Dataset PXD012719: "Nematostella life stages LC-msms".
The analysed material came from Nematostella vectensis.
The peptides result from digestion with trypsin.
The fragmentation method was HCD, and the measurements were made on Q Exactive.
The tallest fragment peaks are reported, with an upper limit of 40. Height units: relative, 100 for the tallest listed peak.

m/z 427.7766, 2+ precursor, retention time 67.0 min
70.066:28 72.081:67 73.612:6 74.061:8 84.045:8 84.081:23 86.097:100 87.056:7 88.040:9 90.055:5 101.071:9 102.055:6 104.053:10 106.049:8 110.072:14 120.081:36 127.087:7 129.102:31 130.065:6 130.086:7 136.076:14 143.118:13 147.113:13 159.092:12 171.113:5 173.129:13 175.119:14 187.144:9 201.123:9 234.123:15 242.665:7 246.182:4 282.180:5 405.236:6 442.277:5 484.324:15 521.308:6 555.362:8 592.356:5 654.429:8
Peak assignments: y1 = 175.119, y4 = 484.324, y4 2+ = 242.665, y5 = 555.362, y6 = 654.429, b2 = 201.123, b3-H2O = 282.180, a2 = 173.129, internal VA-CO = 143.118, internal VA = 171.113, imm. P = 70.066, imm. V = 72.081, imm. L/I = 86.097
Likeliest peptide: LSVAPVLR [0.95]
Calculated mass: 853.5385 Da
Matched intensity: 50%
Bonds covered: 4 of 7
Organism: Nematostella vectensis
Measured neutral mass: 853.539 Da
Residues the ladder does not order: L1-S2, P5-L7